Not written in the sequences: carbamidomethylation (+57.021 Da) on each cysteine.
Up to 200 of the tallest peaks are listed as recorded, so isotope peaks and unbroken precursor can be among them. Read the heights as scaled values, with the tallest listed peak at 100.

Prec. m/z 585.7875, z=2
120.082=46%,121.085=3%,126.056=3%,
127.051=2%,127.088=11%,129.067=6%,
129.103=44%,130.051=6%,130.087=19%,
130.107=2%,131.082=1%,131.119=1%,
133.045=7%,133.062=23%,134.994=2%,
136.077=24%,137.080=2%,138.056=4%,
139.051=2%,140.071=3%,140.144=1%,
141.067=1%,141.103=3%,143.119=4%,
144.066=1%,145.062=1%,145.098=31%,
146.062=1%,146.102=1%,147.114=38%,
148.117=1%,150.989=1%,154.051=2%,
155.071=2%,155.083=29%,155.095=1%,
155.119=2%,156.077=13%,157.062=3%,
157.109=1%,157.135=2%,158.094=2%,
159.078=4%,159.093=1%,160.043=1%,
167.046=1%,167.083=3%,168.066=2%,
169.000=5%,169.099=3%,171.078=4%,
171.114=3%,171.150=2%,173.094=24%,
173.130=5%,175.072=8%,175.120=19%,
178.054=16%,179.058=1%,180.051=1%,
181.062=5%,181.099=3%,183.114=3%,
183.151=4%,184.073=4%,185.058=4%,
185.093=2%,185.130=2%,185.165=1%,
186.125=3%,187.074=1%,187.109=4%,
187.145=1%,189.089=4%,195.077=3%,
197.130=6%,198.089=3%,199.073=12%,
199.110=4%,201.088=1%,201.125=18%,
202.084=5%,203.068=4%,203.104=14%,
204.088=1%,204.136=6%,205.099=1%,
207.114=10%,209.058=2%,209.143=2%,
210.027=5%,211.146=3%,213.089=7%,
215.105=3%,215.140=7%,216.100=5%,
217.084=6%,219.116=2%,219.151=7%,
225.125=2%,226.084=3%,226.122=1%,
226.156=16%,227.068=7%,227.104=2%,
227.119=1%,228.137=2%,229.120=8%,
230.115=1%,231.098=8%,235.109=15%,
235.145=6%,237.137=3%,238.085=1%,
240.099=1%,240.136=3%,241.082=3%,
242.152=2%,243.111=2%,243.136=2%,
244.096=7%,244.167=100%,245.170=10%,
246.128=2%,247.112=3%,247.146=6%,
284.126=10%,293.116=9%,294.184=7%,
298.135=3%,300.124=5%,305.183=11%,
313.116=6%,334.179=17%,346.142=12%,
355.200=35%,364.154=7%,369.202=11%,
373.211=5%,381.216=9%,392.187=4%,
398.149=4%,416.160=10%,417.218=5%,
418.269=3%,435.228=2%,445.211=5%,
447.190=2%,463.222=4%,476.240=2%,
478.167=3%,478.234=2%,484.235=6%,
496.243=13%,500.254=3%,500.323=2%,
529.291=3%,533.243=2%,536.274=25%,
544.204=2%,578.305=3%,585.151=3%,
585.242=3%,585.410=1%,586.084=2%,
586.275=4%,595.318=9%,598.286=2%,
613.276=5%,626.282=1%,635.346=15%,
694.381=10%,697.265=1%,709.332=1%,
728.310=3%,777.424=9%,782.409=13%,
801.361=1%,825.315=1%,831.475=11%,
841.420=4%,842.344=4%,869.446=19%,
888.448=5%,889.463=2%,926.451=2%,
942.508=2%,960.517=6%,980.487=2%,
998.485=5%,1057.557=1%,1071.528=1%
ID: ATESFVYEPK (0.99)
Mods: none
Formula: C54H79N11O18
Theoretical neutral mass: 1169.5605 Da
Precursor error: -0.0 ppm
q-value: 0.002
From protein: Gamma-interferon-inducible protein 16 (IFI16, Q16666)
Protein's organism: Homo sapiens
Neutral mass: 1169.560 Da
Peptide ends: one end was not made by the enzyme
Matched peaks:
mz,ion
147.114,y1
244.167,y2
373.211,y3
536.274,y4
635.346,y5
782.409,y6
869.446,y7
435.228,y7^2+
998.485,y8
173.094,b2
129.103,y1-H2O
130.087,y1-NH3
226.156,y2-H2O
355.200,y3-H2O
980.487,y8-H2O
155.083,b2-H2O
284.126,b3-H2O
145.098,a2
189.089,internal ES-CO
199.073,internal ES-H2O
199.110,internal EP-CO
203.104,internal TE-CO
207.114,internal SF-CO
213.089,internal TE-H2O
217.084,internal ES
219.151,internal FV-CO
227.104,internal EP
231.098,internal TE
235.109,internal SF
247.146,internal FV
293.116,internal YE
334.179,internal SFV
346.142,internal ESF-H2O
364.154,internal ESF
392.187,internal VYE
463.222,internal ESFV
120.082,immonium F
136.077,immonium Y
121.085,immonium F M+1
130.107,y1-H2O M+1
137.080,immonium Y M+1
146.102,a2 M+1
148.117,y1 M+1
245.170,y2 M+1

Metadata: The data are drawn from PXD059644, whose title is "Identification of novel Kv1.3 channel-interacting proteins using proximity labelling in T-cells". The sample is from Homo sapiens. Conditions of this sample: strain: Jurkat clone E6-1; material: cells; medium: RPMI-1640 with 10% FBS. Enzyme: trypsin. The instrument in this experiment was Q Exactive. Peaks come from MaxQuant's processed lists, in which most multiply charged fragments are given as 1+.